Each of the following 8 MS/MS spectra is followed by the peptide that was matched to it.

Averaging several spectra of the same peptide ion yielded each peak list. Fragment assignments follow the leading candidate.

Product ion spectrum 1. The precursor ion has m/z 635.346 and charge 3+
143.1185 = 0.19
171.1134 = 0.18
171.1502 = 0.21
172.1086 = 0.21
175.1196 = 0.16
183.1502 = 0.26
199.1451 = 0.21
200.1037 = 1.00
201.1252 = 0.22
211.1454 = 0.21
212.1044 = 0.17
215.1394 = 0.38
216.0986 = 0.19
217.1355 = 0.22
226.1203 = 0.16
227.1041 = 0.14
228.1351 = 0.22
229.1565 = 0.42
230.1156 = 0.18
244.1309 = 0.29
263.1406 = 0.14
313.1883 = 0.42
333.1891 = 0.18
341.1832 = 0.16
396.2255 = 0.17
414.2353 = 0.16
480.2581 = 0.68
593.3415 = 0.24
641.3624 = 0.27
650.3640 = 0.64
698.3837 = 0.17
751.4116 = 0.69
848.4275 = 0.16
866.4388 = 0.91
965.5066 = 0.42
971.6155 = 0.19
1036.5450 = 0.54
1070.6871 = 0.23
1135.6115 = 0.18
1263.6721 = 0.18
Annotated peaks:
y1 +R: 175.1196
y3 +TG: 333.1891
y4 +F: 480.2581
y5 +I: 593.3415
y6 +G: 650.3640
y7 +T: 751.4116
y8 +D: 866.4388
y9 +V: 965.5066
y10 +A: 1036.5450
y11 +V: 1135.6115
y13 +GA: 1263.6721
b2 +[+43.0058]-GV: 200.1037
b3 +L: 313.1883
b4 +T: 414.2353
b6 +NL: 641.3624
b7 +G: 698.3837
y8-H2O: 848.4275
b4-H2O: 396.2255
a2: 172.1086
internal LG-CO: 143.1185
internal LG: 171.1134
internal LT: 215.1394
internal TN: 216.0986
internal NL: 228.1351
Peptide candidates:
1. [+43.0058]-GVLTNLGAVAVDTGIFTGR 99%
Theoretical neutral mass: 1903.0163 Da
Intensity explained: 71%

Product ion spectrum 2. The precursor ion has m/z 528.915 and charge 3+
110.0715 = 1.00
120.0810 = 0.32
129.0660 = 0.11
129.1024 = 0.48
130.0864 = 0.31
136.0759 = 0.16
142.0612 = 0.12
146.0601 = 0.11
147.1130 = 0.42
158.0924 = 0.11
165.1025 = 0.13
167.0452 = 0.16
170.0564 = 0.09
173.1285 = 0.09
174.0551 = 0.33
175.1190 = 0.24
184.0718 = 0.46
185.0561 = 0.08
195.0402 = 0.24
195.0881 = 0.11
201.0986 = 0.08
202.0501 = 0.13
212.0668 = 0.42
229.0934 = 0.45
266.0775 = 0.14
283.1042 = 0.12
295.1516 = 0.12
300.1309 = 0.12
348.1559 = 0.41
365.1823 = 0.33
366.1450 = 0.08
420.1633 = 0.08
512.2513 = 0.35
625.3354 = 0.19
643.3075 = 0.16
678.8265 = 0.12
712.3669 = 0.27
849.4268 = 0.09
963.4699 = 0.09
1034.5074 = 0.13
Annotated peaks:
y1 +K: 147.1130
y2 +W[+31.9898]: 365.1823
y3 +F: 512.2513
y4 +L: 625.3354
y5 +S: 712.3669
y6 +H: 849.4268
y7 +N: 963.4699
y8 +A: 1034.5074
y11^2+ +GGH: 643.3075
y12^2+ +A: 678.8265
b2 +NN: 229.0934
b3 +A: 300.1309
y1-H2O: 129.1024
y1-NH3: 130.0864
y2-NH3: 348.1559
b2-NH3: 212.0668
b3-NH3: 283.1042
a2: 201.0986
internal AG: 129.0660
internal GH: 195.0881
internal FW[+31.9898]: 366.1450
imm H: 110.0715
imm F: 120.0810
Peptide candidates:
1. NNAGGHANHSLFW[+31.9898]K 99%
Theoretical neutral mass: 1583.7229 Da
Intensity explained: 69%

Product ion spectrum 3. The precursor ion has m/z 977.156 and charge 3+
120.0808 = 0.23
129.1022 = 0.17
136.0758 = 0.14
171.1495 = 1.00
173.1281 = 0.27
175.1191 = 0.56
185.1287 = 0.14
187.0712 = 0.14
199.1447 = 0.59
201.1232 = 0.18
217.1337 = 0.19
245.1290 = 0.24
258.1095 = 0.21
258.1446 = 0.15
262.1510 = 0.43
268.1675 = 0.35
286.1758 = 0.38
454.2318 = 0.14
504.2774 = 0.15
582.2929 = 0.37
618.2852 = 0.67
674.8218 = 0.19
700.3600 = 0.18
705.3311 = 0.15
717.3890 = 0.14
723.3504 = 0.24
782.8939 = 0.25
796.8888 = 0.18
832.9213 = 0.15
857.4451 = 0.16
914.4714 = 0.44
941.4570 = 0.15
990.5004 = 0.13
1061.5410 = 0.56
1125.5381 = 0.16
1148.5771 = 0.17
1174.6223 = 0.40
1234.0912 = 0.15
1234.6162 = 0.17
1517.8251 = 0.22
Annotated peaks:
y1 +R: 175.1191
y2 +S: 262.1510
y4 +LE: 504.2774
y6 +NV: 717.3890
y10: 1125.5381
b2 +VV: 199.1447
b3 +S: 286.1758
y6-NH3: 700.3600
y8-CH4SO: 857.4451
y9-CH4SO: 914.4714
y10-CH4SO: 1061.5410
y11-CH4SO: 1174.6223
y14-CH4SO: 1517.8251
y14-NH3^2+: 782.8939
b3-H2O: 268.1675
a2: 171.1495
internal SI-CO: 173.1281
internal SI: 201.1232
internal PF-CO: 217.1337
internal PF: 245.1290
internal SIG: 258.1446
imm F: 120.0808
Peptide candidates:
1. VVSIGDINVANDLPFVLFGGM[+15.9949]NVLESR + a potassium ion in place of a proton (+37.956 Da) (site open) 90%

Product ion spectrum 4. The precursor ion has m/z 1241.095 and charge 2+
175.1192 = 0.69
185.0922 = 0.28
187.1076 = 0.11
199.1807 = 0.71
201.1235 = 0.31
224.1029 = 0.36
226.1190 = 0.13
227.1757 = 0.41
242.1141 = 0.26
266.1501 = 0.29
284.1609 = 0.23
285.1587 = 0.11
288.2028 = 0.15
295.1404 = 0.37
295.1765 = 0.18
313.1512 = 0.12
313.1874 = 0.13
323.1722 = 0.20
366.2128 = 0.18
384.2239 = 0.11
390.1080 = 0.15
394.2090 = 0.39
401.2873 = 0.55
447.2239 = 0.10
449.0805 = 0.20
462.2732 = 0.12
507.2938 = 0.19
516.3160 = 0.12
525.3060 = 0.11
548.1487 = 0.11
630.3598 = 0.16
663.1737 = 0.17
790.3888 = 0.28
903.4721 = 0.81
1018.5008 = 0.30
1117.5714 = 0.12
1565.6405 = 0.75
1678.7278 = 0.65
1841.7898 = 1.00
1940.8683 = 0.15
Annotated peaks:
y1 +R: 175.1192
y2 +I: 288.2028
y3 +I: 401.2873
y4 +D: 516.3160
y5 +N: 630.3598
y6 +C[+57.0215]: 790.3888
y7 +L: 903.4721
y8 +D: 1018.5008
y9 +V: 1117.5714
b2 +LI: 227.1757
a2: 199.1807
internal GPS-H2O: 224.1029
internal AGP: 226.1190
internal GPS: 242.1141
internal PSV-H2O: 266.1501
internal PSV: 284.1609
internal AGPS: 313.1512
internal C[+57.0215]ND: 390.1080
internal PSVY: 447.2239
Peptide candidates:
1. LIAGPSVYICDECVDLC[+57.0215]NDIIR 90%
Theoretical neutral mass: 2480.1750 Da
Intensity explained: 51%

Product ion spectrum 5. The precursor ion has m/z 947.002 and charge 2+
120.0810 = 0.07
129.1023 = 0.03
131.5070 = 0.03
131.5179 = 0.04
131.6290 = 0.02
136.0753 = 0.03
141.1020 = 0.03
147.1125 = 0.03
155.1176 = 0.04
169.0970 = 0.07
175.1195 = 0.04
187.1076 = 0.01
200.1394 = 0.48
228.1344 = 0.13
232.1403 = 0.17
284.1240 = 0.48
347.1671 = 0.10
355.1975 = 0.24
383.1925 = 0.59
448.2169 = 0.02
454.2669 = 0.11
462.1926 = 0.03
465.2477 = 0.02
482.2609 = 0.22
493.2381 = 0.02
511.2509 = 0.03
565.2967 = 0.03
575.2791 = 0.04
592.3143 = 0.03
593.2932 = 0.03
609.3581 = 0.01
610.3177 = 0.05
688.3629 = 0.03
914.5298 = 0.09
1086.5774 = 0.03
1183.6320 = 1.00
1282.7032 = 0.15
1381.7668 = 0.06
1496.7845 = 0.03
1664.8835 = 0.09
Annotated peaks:
y1 +R: 175.1195
y2 +G: 232.1403
y3 +D: 347.1671
y4 +D: 462.1926
y5 +L: 575.2791
y6 +L: 688.3629
y8 +IL: 914.5298
y10 +GD: 1086.5774
y11 +P: 1183.6320
y11^2+: 592.3143
y12 +V: 1282.7032
y13 +V: 1381.7668
y14 +D: 1496.7845
y16 +PA: 1664.8835
b6-H2O: 593.2932
internal PA-CO: 141.1020
internal PA: 169.0970
internal PAD: 284.1240
internal PADV: 383.1925
internal PADVV: 482.2609
internal PGDILL: 609.3581
Peptide candidates:
1. [+58.0055]-GLPADVVPGDILLLDDGR 99%
Theoretical neutral mass: 1891.9891 Da
Intensity explained: 70%

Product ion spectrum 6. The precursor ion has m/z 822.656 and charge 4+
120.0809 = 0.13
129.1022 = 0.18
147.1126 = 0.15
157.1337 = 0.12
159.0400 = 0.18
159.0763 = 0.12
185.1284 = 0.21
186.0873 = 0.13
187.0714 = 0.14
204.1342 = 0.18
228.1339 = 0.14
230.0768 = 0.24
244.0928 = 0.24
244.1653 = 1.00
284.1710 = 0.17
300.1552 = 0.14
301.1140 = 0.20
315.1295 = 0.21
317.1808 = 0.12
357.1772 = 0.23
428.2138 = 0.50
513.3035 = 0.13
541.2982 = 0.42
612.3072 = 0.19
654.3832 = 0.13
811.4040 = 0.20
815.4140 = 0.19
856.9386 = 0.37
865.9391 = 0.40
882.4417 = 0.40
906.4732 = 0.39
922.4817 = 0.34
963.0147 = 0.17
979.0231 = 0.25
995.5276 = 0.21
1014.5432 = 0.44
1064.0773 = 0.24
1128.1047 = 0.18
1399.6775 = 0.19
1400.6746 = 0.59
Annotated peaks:
y1 +K: 147.1126
y2 +H: 284.1710
y14^2+: 815.4140
y15^2+ +T: 865.9391
y16^2+ +L: 922.4817
y17^2+ +L: 979.0231
y18^2+ +A: 1014.5432
y19^2+ +V: 1064.0773
y20^2+ +Q: 1128.1047
b1 +[+43.0058]-D: 159.0400
b2 +A: 230.0768
y1-H2O: 129.1022
y15-H2O^2+: 856.9386
internal AND: 301.1140
internal EVQ: 357.1772
imm F: 120.0809
Peptide candidates:
1. [+43.0058]-DANDTGSTEVQVALLTAQINHLQGHFAEHK 90%
Theoretical neutral mass: 3286.5967 Da
Intensity explained: 38%

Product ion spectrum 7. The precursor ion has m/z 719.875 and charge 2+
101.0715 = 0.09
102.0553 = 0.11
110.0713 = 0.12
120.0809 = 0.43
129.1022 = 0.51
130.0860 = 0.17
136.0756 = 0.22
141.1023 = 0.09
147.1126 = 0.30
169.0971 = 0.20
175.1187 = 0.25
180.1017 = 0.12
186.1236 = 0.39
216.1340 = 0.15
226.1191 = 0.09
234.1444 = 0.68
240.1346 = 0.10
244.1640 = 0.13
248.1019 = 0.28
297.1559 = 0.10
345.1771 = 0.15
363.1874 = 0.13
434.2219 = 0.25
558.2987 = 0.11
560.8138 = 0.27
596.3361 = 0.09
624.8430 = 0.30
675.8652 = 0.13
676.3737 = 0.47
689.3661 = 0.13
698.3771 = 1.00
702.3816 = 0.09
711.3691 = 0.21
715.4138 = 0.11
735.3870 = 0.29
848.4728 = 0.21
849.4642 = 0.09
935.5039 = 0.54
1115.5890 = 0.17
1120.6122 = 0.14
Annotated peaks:
y1 +K: 147.1126
y2 +S: 234.1444
y3 +E: 363.1874
y4 +A: 434.2219
y7 +STI: 735.3870
y8 +I: 848.4728
y9 +S: 935.5039
y12^2+ +GAK: 596.3361
y1-H2O: 129.1022
y1-NH3: 130.0860
y2-H2O: 216.1340
y3-H2O: 345.1771
imm E: 102.0553
imm F: 120.0809
y8 isotope: 849.4642
Peptide candidates:
1. [+100.0160]-FGAKSISTIAESK 95%
Theoretical neutral mass: 1437.7351 Da
Intensity explained: 43%

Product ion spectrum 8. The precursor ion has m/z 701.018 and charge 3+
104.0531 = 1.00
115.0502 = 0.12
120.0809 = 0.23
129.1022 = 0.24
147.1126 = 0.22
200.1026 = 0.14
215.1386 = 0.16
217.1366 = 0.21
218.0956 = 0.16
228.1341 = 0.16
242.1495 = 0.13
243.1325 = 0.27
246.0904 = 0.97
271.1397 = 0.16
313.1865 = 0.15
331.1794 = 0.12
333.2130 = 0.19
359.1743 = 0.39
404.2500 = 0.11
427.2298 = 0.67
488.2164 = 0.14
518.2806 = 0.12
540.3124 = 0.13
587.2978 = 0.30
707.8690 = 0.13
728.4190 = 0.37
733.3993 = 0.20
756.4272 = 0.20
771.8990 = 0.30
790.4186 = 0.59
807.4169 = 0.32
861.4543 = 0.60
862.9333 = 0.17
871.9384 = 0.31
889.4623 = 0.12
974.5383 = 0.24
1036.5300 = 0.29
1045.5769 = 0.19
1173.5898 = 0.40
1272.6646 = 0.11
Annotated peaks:
y1 +K: 147.1126
y3 +SV: 333.2130
y4 +A: 404.2500
y8: 889.4623
y9 +F: 1036.5300
y10 +H: 1173.5898
y10^2+: 587.2978
y11 +V: 1272.6646
y13^2+ +AA: 707.8690
y15^2+ +GA: 771.8990
y16^2+ +A: 807.4169
y17^2+ +E: 871.9384
b1 +[+43.0058]-A: 115.0502
b2 +M: 246.0904
b3 +I: 359.1743
b4 +E: 488.2164
y1-H2O: 129.1022
y17-H2O^2+: 862.9333
a2: 218.0956
a3: 331.1794
internal AGA: 200.1026
internal IE-CO: 215.1386
internal QL: 242.1495
internal IE: 243.1325
internal AGAA: 271.1397
internal QLA: 313.1865
imm M: 104.0531
imm F: 120.0809
Peptide candidates:
1. [+43.0058]-AMIEAGAAAVHFEDQLASVK 99%
Theoretical neutral mass: 2100.0310 Da
Intensity explained: 67%

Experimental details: Species sampled: Escherichia coli. Spectra were acquired by HCD fragmentation.